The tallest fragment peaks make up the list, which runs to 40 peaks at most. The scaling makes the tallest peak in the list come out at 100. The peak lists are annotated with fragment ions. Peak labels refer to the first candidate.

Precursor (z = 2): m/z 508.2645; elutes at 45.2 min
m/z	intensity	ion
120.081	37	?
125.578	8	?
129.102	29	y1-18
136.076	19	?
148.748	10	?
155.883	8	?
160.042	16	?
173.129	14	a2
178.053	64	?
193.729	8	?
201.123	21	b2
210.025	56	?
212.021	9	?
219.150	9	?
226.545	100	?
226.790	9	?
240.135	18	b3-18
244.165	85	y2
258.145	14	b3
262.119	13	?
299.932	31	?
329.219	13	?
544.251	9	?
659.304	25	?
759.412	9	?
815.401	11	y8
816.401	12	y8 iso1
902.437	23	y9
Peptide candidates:
1. LSGVGGWDPK | 0.99
Formula: C46H70N12O14; Bonds covered: 4 of 9; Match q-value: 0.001

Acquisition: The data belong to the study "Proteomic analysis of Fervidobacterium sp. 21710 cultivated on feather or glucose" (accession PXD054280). Sample details: organism: Fervidobacterium sp; strain: DSM 21710; genome: CP126500. The protein sample was treated with trypsin for digestion. Spectrometer: Orbitrap Exploris 480.